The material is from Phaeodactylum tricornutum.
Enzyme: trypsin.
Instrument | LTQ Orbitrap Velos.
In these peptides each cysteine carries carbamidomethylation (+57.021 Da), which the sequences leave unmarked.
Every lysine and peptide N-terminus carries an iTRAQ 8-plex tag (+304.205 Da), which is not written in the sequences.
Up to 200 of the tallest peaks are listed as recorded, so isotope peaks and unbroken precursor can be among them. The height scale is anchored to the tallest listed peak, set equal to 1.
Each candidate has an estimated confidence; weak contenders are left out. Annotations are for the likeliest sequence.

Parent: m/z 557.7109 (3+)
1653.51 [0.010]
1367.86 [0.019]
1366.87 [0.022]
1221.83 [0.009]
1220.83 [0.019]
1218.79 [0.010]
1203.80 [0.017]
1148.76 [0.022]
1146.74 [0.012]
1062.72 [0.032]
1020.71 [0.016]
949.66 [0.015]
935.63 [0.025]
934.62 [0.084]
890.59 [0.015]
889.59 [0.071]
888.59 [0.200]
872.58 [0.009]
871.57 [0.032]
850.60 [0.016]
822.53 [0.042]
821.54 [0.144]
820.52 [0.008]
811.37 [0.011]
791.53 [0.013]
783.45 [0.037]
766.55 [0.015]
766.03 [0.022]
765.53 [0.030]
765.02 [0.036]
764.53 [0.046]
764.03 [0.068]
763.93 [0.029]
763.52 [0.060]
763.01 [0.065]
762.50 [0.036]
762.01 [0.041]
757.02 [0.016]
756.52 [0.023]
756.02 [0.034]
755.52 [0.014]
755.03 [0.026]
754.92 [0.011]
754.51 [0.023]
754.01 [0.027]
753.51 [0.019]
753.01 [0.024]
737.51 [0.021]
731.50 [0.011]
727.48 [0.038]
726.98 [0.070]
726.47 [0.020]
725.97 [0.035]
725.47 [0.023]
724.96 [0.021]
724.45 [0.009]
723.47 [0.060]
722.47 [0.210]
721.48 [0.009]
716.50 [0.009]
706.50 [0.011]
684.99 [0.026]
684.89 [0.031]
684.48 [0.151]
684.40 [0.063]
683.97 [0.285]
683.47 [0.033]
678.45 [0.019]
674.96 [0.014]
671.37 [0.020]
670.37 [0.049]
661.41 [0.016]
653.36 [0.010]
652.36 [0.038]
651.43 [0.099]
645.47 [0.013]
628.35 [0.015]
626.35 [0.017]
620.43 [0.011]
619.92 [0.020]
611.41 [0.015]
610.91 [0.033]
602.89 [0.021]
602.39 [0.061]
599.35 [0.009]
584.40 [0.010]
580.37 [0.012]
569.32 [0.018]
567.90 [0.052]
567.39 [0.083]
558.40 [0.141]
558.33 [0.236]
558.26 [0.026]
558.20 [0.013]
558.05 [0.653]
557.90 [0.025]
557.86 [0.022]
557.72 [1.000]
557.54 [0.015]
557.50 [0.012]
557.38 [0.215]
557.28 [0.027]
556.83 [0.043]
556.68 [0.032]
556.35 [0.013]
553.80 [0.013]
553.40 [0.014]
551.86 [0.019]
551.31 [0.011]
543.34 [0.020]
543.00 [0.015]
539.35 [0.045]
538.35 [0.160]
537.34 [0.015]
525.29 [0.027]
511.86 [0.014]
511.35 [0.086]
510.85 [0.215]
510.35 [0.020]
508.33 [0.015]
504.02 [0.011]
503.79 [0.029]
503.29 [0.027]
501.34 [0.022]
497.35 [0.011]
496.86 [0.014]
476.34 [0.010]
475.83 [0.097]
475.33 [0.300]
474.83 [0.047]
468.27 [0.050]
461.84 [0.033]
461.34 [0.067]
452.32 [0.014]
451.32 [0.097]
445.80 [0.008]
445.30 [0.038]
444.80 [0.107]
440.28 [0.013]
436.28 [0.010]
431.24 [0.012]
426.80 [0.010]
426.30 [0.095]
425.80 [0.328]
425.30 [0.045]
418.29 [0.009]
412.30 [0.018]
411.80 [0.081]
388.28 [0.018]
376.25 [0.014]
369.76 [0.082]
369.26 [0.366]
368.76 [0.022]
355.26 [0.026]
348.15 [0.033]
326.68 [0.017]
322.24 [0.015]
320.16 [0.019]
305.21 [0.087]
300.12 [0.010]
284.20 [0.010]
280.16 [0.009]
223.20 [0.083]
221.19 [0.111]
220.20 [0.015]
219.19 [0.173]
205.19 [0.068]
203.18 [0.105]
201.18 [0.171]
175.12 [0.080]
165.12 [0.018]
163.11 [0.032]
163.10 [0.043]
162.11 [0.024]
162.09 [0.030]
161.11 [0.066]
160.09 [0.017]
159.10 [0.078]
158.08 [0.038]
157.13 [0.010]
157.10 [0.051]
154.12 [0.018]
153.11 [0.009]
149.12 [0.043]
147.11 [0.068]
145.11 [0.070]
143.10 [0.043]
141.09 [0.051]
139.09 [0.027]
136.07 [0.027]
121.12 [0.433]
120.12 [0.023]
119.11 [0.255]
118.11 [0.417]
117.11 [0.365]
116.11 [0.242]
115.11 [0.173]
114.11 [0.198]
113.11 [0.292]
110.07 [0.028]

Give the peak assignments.
* 451.32 = y1
* 538.35 = y2
* 651.43 = y3
* 722.47 = y4
* 821.54 = y5
* 934.62 = y6
* 737.51 = b1
* 369.26 = b1 2+
* 850.60 = b2
* 425.80 = b2 2+
* 949.66 = b3
* 475.33 = b3 2+
* 510.85 = b4 2+
* 567.39 = b5 2+
* 610.91 = b6 2+
* 1203.80 = b6-NH3
* 602.39 = b6-NH3 2+
* 284.20 = LVA internal
* 305.21 = cleaved tag
* 113.11 = reporter
* 114.11 = reporter
* 115.11 = reporter
* 116.11 = reporter
* 117.11 = reporter
* 118.11 = reporter
* 119.11 = reporter
* 120.12 = reporter
* 121.12 = reporter
* 369.76 = b1 2+ isotope
* 426.30 = b2 2+ isotope
* 426.80 = b2 2+ 2nd isotope
* 452.32 = y1 isotope
* 475.83 = b3 2+ isotope
* 511.35 = b4 2+ isotope
* 511.86 = b4 2+ 2nd isotope
* 539.35 = y2 isotope
* 567.90 = b5 2+ isotope
* 602.89 = b6-NH3 2+ isotope
* 611.41 = b6 2+ isotope
* 723.47 = y4 isotope
* 822.53 = y5 isotope
* 935.63 = y6 isotope

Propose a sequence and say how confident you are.
KLVAISK
P(correct): 90%
Lower-ranked matches: KIVALSK (10%)
Mass alone cannot separate the I and L versions.

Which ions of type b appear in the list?
b1, b2, b3, b4, b5 and b6.